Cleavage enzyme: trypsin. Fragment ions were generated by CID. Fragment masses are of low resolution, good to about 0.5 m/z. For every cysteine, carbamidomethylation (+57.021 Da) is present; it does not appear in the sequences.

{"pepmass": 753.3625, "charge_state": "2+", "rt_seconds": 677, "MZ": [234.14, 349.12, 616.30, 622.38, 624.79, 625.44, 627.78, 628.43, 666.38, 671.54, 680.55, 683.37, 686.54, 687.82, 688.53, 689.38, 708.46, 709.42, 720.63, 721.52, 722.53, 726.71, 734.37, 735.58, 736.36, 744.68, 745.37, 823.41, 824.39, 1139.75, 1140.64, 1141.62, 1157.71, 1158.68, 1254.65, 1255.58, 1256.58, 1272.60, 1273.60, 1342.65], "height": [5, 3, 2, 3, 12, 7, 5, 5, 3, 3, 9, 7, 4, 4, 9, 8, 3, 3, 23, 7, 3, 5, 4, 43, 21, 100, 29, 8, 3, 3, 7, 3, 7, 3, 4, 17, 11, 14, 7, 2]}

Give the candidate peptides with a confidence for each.
QEGRLVSGGTGDDSK
Probability: 99%
Close rivals: none found

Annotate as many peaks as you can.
{"234.14": "y2", "349.12": "y3", "622.38": "y6", "624.79": "y13(2+)", "666.38": "b6-NH3", "680.55": "b14(2+) or y14-H2O(2+)", "683.37": "b6", "736.36": "y8", "744.68": "prec-H2O(2+)", "823.41": "y9", "824.39": "y9 M+1", "1140.64": "b12-NH3", "1141.62": "b12-NH3 M+1", "1157.71": "b12", "1158.68": "b12 M+1", "1254.65": "b13-H2O", "1255.58": "b13-NH3", "1256.58": "b13-NH3 M+1", "1272.60": "b13", "1273.60": "b13 M+1", "1342.65": "b14-NH3"}

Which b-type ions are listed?
b6, b12 and b13.

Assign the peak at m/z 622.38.
The peak at m/z 622.38 comes from y6, that is, the last 6 residues (TGDDSK), charge 1+.

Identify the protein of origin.
1-pyrroline-5-carboxylate dehydrogenase 2 (putC, P94391), residues 380 to 394.